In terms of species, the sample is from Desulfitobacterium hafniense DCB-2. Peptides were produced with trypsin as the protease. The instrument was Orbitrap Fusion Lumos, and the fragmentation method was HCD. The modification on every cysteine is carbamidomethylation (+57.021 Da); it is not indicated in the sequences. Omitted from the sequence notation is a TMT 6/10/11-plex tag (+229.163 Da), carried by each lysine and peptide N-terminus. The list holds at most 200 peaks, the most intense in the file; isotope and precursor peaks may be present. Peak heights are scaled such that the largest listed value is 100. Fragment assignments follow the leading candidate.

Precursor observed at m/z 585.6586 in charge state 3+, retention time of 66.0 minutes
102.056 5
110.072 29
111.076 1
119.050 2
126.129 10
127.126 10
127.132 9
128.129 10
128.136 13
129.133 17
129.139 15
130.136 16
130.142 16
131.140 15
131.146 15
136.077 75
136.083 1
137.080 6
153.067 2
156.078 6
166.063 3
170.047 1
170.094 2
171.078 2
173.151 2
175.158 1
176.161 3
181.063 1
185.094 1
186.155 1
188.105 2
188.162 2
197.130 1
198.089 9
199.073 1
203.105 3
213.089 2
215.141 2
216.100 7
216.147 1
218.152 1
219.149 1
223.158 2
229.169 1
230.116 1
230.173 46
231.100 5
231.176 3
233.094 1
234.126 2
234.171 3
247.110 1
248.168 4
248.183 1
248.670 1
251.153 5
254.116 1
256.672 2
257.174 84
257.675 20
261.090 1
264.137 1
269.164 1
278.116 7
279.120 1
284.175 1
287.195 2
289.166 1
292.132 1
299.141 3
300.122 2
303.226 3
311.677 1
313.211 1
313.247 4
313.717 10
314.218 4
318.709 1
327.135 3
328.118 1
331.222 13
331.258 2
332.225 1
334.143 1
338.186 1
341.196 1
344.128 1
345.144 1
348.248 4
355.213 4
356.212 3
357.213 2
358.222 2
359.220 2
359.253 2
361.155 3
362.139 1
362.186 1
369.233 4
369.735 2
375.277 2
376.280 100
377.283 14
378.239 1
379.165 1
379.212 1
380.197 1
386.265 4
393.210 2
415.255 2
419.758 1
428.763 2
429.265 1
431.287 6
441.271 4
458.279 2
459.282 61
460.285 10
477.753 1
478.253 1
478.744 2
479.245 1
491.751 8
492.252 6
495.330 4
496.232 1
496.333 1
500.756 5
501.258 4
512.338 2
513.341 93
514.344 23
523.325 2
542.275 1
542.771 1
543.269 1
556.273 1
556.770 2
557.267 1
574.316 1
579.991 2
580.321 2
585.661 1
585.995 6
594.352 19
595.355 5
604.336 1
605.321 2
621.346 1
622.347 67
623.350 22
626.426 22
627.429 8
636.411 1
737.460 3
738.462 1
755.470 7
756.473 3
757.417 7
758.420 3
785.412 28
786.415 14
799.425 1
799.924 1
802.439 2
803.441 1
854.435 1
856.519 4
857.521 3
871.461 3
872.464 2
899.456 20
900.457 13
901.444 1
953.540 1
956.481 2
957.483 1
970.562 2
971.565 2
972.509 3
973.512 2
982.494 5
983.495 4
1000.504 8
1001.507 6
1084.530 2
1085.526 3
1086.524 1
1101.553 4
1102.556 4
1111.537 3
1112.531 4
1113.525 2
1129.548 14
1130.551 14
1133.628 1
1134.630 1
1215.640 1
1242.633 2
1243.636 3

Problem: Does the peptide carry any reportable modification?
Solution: No, nothing to report.

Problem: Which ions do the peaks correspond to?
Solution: 102.056 = immonium E; 110.072 = immonium H; 111.076 = immonium H M+1; 126.129 = tag reporter; 127.126 = tag reporter; 127.132 = tag reporter; 128.129 = tag reporter; 128.136 = tag reporter; 129.133 = tag reporter; 129.139 = tag reporter; 130.136 = tag reporter; 130.142 = tag reporter; 131.140 = tag reporter; 131.146 = tag reporter; 136.077 = immonium Y; 137.080 = immonium Y M+1; 188.105 = int(NT-CO); 198.089 = int(NT-H2O); 203.105 = int(TE-CO); 213.089 = int(TE-H2O); 216.100 = int(NT); 223.158 = int(IH-CO); 230.173 = tag ion; 231.100 = int(TE); 231.176 = tag ion M+1; 251.153 = int(IH); 257.174 = y2^2; 257.675 = y2^2 M+1; 264.137 = int(QY-CO); 278.116 = int(YN); 279.120 = int(YN) M+1; 292.132 = int(QY); 299.141 = int(YY-CO); 303.226 = a1; 313.717 = y3^2; 314.218 = y3^2 M+1; 327.135 = int(YY); 331.222 = b1; 332.225 = b1 M+1; 345.144 = int(NTE); 359.253 = y1-NH3; 361.155 = int(YNT-H2O); 362.186 = int(EIH-H2O); 369.233 = y4-H2O^2; 369.735 = y4-H2O^2 M+1; 376.280 = y1; 377.283 = y1 M+1; 378.239 = y4^2; 379.165 = int(YNT); 380.197 = int(EIH); 419.758 = y5-H2O^2; 428.763 = y5^2; 429.265 = y5^2 M+1; 431.287 = a2; 441.271 = b2-H2O; 459.282 = b2; 460.285 = b2 M+1; 495.330 = y2-H2O; 496.333 = y2-H2O M+1; 513.341 = y2; 514.344 = y2 M+1; 579.991 = precursor-NH3^3; 580.321 = precursor-NH3^3 M+1; 585.661 = precursor^3; 594.352 = a3; 595.355 = a3 M+1; 604.336 = b3-H2O; 605.321 = b3-NH3; 622.347 = b3; 623.350 = b3 M+1; 626.426 = y3; 627.429 = y3 M+1; 737.460 = y4-H2O; 738.462 = y4-H2O M+1; 755.470 = y4; 756.473 = y4 M+1; 757.417 = a4; 758.420 = a4 M+1; 785.412 = b4; 786.415 = b4 M+1; 856.519 = y5; 857.521 = y5 M+1; 871.461 = a5; 872.464 = a5 M+1; 899.456 = b5; 900.457 = b5 M+1; 953.540 = y6-NH3; 970.562 = y6; 971.565 = y6 M+1; 972.509 = a6; 973.512 = a6 M+1; 982.494 = b6-H2O; 983.495 = b6-H2O M+1; 1000.504 = b6; 1001.507 = b6 M+1; 1101.553 = a7; 1102.556 = a7 M+1; 1111.537 = b7-H2O; 1112.531 = b7-NH3; 1113.525 = b7-NH3 M+1; 1129.548 = b7; 1130.551 = b7 M+1; 1133.628 = y7; 1134.630 = y7 M+1; 1242.633 = b8; 1243.636 = b8 M+1

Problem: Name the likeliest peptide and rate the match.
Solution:
1) TQYYNTEIHK	almost certain, 99%

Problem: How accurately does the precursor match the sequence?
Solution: Theory gives m/z 585.6541; the error is then +7.7 ppm.

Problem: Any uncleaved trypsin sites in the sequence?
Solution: Missed sites: 0.